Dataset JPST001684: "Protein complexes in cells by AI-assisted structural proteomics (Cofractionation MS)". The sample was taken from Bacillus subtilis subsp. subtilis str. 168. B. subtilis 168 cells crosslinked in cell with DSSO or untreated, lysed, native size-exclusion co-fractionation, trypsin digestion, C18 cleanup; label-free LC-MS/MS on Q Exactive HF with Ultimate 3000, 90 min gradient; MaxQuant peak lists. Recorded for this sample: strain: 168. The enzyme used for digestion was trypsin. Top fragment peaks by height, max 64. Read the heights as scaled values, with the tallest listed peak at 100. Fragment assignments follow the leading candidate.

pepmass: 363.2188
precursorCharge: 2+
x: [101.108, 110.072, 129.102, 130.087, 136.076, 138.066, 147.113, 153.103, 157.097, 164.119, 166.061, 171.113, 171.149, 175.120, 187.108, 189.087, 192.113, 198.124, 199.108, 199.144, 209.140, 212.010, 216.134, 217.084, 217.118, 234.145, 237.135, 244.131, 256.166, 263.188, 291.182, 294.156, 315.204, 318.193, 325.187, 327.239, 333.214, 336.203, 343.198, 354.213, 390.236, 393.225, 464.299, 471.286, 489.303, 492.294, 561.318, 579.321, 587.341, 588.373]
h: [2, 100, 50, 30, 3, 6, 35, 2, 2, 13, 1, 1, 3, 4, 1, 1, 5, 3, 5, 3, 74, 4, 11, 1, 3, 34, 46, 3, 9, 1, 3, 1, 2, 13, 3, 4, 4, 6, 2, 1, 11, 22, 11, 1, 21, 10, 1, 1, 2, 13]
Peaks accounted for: immonium K at 101.108; immonium H at 110.072; y1-H2O at 129.102; y1-NH3 at 130.087; y1 at 147.113; internal VG at 157.097; internal VV-CO at 171.149; y4-NH3++ at 187.108; internal VV at 199.144; a2 at 209.140; y2-H2O at 216.134; y2-NH3 at 217.118; y2 at 234.145; b2 at 237.135; internal GVS at 244.131; internal VVG at 256.166; y3-H2O at 315.204; b3-H2O at 318.193; y3 at 333.214; b3 at 336.203; internal VGVS at 343.198; p-H2O++ at 354.213; y4 at 390.236; b4 at 393.225; a5 at 464.299; y5 at 489.303; b5 at 492.294; b6-H2O at 561.318; b6 at 579.321; y6 at 588.373
Peptide candidates:
1. HVVGVSK (prob. 0.99)
Chemical formula: C32H56N10O9 | Calculated monoisotopic mass: 724.4232 Da | Precursor mass error: -0.2 ppm | Matched intensity: 89% | Cleavages seen: 6 of 6 | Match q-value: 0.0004 | From protein: Adenylosuccinate synthetase (purA, P29726) | Order taken from the database: none